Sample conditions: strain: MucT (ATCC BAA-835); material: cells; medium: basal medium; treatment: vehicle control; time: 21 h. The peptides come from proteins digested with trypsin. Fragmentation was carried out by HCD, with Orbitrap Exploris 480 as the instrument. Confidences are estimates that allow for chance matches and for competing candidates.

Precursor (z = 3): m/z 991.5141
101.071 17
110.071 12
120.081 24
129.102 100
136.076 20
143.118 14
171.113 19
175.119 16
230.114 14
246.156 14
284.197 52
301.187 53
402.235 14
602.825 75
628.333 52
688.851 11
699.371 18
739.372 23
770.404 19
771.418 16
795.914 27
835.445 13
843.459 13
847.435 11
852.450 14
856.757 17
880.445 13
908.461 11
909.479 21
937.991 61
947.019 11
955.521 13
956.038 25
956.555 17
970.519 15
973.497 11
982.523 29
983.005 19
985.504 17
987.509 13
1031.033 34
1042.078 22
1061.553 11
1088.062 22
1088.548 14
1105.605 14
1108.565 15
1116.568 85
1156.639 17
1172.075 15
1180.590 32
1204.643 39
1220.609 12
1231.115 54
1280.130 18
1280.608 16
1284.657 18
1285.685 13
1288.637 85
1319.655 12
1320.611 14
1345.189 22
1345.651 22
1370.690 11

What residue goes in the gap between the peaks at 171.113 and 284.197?
The distance between the peaks is 113.084, which fits the residue mass of leucine or isoleucine (L/I), 113.084.

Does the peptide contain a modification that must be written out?
Nope.

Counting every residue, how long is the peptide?
Length: 28 residues.

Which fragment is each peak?
101.071 [imm(Q)], 136.076 [imm(Y)], 143.118 [a2], 171.113 [b2], 175.119 [y1], 230.114 [internal TQ], 246.156 [y2], 284.197 [b3], 602.825 [y11^2], 688.851 [y13^2], 739.372 [y14^2], 795.914 [y15^2], 843.459 [y16-H2O^2], 852.450 [y16^2], 909.479 [y17^2], 937.991 [y18^2], 985.504 [parent-H2O^3], 1031.033 [y19^2], 1116.568 [y21^2], 1172.075 [y22-NH3^2], 1180.590 [y22^2], 1204.643 [y11], 1231.115 [y23^2], 1288.637 [y24^2]

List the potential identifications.
GLLIDTQGNWGNILTGDPAAASRYIEAR
Conf.: 0.99

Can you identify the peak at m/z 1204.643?
m/z 1204.643, ion y11, the last 11 residues (PAAASRYIEAR), charge 1+.

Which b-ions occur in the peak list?
b2 and b3.

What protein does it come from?
DNA topoisomerase (ATP-hydrolyzing) (Amuc_0128, B2ULS8), residues 77 to 104.